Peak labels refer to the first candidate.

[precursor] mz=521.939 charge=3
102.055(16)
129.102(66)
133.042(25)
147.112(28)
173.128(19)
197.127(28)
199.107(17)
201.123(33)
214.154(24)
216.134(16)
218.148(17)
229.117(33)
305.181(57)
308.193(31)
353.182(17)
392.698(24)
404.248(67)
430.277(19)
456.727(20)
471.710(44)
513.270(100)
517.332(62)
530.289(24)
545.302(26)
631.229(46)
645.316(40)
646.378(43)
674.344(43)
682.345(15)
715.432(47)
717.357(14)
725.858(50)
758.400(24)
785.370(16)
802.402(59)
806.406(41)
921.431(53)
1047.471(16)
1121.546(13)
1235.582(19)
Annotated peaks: 513.270 = b5-NH3+, 404.248 = y4+, 129.102 = y1-H2O+, 517.332 = y5+, 305.181 = y3+, 921.431 = y8+, 725.858 = y13++, 646.378 = y6+, 806.406 = y7+, 201.123 = b2+, 229.117 = LD internal, 147.112 = y1+, 133.042 = imm. C(cam), 758.400 = b7+, 530.289 = b5+, 1235.582 = y11+, 173.128 = a2+, 218.148 = y2+, 216.134 = SK internal, 1047.471 = b9+, 102.055 = imm. E, 682.345 = y12++, 1121.546 = y10+
Top hit: LSKNSLDC(cam)EIVSAK (confidence 99%)
Modified residues: carbamidomethylation on C8
Cleavages seen: 13 of 13
Source protein: Adenylyl cyclase-associated protein 1 (CAP1, Q01518)
Protein positions: 420-433
Stretches of unproven order: none

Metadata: Taxonomy: Homo sapiens. Dissociation method: HCD.